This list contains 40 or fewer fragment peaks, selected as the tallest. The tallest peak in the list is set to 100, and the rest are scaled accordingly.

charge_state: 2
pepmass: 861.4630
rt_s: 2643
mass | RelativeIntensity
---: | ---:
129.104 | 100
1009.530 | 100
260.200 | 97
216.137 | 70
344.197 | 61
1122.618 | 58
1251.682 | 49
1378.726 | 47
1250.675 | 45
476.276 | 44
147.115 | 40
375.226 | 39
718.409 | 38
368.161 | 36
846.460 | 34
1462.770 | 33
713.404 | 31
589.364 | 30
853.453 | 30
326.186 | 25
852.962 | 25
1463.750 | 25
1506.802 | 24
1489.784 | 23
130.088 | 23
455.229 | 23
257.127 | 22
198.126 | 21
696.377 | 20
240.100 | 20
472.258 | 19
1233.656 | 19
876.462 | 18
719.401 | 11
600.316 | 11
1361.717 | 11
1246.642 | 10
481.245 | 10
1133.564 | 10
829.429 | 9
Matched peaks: 147.115 [y1 +K], 260.200 [y2 +L], 375.226 [y3 +D], 476.276 [y4 +T], 589.364 [y5 +L], 718.409 [y6 +E], 846.460 [y7 +Q], 1009.530 [y8 +Y], 1122.618 [y9 +I], 1250.675 [y10 +Q], 1378.726 [y11 +Q], 1506.802 [y12 +Q], 216.137 [b2 +SK], 344.197 [b3 +Q], 472.258 [b4 +Q], 600.316 [b5 +Q], 713.404 [b6 +I], 876.462 [b7 +Y], 1133.564 [b9 +QE], 1246.642 [b10 +L], 129.104 [y1-H2O], 130.088 [y1-NH3], 829.429 [y7-NH3], 1233.656 [y10-NH3], 1361.717 [y11-NH3], 1489.784 [y12-NH3], 198.126 [b2-H2O], 326.186 [b3-H2O], 455.229 [b4-NH3], 696.377 [b6-NH3], 852.962 [parent-NH3(2+)], 257.127 [internal QQ], 1251.682 [y10 iso1]
Possible peptides: {"SKQQQIYQELTDLK": "confident"}
Formula: C75H124N20O26
Calculated monoisotopic mass: 1720.8996 Da
Precursor error: +6.9 ppm
Protein match: C-type lectin domain family 4 member M (CLEC4M, Q9H2X3)
Species: Homo sapiens
Measured neutral mass: 1720.911 Da
Order not shown by the fragments: S1-K2

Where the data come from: Sample origin: Homo sapiens. Fragmentation mode: HCD.